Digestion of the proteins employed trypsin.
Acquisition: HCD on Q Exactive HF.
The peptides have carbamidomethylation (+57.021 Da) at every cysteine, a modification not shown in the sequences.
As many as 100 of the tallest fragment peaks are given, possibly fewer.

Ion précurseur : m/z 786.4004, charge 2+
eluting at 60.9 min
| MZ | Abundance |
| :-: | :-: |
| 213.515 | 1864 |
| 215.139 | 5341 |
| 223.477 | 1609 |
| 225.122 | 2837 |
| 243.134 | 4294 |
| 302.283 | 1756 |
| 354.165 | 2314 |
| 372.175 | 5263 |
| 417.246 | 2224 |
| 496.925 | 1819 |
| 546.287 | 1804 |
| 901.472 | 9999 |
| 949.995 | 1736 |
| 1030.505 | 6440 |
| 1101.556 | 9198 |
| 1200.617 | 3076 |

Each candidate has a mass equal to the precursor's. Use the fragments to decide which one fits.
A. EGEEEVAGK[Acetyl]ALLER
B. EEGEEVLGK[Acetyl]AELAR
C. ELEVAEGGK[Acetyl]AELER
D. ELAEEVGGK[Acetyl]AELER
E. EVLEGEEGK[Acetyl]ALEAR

The answer is C, ELEVAEGGK[Acetyl]AELER. b and y ion matches: 1 for A, 0 for B, 8 for C, 4 for D and 1 for E.

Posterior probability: 99%
Annotated peaks: 215.139 [a2]; 225.122 [b2-H2O]; 243.134 [b2]; 354.165 [b3-H2O]; 372.175 [b3]; 417.246 [y3]; 546.287 [y4]; 901.472 [y8]; 1030.505 [y9]; 1101.556 [y10]; 1200.617 [y11]